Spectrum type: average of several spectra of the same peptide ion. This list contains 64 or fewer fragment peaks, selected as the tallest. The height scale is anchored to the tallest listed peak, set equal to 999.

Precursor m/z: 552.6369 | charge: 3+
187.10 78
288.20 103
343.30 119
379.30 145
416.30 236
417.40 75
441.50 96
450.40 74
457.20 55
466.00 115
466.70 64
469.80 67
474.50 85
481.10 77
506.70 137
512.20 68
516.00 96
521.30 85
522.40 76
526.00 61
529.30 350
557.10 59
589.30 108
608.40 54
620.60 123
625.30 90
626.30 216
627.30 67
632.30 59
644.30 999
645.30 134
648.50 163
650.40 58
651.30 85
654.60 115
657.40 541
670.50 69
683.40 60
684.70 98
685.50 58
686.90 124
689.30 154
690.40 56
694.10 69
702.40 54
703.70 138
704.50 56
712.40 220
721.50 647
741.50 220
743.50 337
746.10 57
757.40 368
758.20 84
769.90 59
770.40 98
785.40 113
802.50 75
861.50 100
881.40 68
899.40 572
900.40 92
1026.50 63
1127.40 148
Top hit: TLQPVSGSEIDLQLR (prob. 0.99)
Molecular formula: C71H122N20O25
Explained intensity: 66%
Bonds covered: 11 of 14
Annotation:
y(2)	288.20
y(3)	416.30
y(4)	529.30
y(5)	644.30
y(6)	757.40
y(6)²⁺	379.30
y(9)²⁺	516.00
y(12)²⁺	657.40
y(13)²⁺	721.50
b(3)	343.30
b(6)	626.30
b(7)	683.40
b(8)	770.40
b(9)	899.40
b(9)²⁺	450.40
b(11)	1127.40
b(13)²⁺	684.70
b(14)²⁺	741.50
y(4)-NH3	512.20
y(12)-H2O²⁺	648.50
y(13)-H2O²⁺	712.40
b(5)-H2O	521.30
b(9)-H2O	881.40
a(2)	187.10
b(10)²⁺ or y(9)-H2O²⁺	506.70
y(3) M+1	417.40
y(5) M+1	645.30
b(9) M+1	900.40

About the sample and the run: The analysed material came from Escherichia coli. MS2 fragmentation method: CID. Low-resolution MS/MS; allow 0.5 m/z on fragment masses.